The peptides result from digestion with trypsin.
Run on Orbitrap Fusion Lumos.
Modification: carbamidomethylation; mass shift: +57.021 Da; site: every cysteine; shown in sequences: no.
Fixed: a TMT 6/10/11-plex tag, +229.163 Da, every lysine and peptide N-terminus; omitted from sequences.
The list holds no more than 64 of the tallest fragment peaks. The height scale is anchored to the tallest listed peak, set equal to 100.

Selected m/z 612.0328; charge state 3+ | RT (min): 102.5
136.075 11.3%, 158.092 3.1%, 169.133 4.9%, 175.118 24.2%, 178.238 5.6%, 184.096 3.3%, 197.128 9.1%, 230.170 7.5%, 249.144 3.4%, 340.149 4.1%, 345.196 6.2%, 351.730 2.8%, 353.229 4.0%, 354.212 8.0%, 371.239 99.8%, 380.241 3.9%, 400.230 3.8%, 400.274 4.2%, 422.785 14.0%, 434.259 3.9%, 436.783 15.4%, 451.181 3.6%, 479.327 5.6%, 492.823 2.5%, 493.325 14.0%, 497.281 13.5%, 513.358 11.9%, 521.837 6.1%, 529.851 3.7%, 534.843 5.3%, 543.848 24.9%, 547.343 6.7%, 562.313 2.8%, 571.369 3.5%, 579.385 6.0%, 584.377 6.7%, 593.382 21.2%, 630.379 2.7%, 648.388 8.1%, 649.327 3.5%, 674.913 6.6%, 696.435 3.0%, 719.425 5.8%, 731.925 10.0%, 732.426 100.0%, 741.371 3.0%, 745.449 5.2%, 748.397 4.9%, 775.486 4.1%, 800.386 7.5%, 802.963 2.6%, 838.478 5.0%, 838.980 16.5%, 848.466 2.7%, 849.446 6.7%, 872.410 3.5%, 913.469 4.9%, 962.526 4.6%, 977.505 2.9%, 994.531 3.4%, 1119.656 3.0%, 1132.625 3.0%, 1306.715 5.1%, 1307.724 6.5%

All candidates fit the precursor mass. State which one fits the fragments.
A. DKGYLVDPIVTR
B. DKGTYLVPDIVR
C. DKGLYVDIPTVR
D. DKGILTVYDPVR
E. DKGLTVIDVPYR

Option D. Matching the b and y ions to the spectrum gives 7 for A, 6 for B, 9 for C, 17 for D and 10 for E.

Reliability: firm, 99%
Assigned peaks:
mz,ion
136.08,Y immonium
158.09,y1-NH3
169.13,int(PV-CO)
175.12,y1
197.13,int(PV)
230.17,cleaved tag
345.20,b1
351.73,b2 2+
353.23,y3-H2O
354.21,y3-NH3
371.24,y3
380.24,b3 2+
436.78,b4 2+
493.33,b5 2+
534.84,b6-H2O 2+
543.85,b6 2+
584.38,b7-H2O 2+
593.38,b7 2+
649.33,y5
674.91,b8 2+
732.43,b9 2+
745.45,y11 2+
748.40,y6
849.45,y7
962.53,y8
1132.63,y10
Probable co-eluting peptide: VALVYGQMNEPPGAR/3 at m/z 611.00, with y4 400.23, b2 400.27, y5 497.28, b3 513.36, b5 775.49